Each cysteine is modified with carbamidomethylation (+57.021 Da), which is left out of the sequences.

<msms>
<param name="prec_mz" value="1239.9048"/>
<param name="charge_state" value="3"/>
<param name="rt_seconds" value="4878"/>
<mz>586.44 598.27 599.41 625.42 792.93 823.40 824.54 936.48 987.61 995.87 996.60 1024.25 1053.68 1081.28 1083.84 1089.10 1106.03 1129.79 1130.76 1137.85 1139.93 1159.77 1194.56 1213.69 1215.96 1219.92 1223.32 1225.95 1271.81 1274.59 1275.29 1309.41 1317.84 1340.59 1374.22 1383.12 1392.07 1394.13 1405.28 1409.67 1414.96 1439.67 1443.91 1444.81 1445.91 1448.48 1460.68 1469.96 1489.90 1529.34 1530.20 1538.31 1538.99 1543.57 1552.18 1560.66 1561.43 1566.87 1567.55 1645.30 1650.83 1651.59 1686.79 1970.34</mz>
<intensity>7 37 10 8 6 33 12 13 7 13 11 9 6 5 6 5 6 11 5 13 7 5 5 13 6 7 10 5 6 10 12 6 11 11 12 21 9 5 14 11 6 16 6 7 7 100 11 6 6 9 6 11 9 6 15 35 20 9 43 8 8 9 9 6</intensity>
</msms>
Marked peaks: nothing assigned
Matches: unassigned

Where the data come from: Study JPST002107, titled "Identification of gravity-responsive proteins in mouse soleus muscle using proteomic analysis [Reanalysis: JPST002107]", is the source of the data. The sample is from Mus musculus. Soleus muscle proteins, apparently split into soluble and insoluble fractions, tryptic digestion, LC-MS/MS data-dependent acquisition on LTQ Orbitrap Elite; Mascot search against UniProt, 1% FDR; label-free quantification in Progenesis. Conditions of this sample: strain: C57BL/6J; material: soleus muscle; treatment: hypergravity. For digestion, trypsin was used. The mass spectrometer used for acquisition was LTQ Orbitrap Elite. Fragment m/z values are accurate only to about 0.5.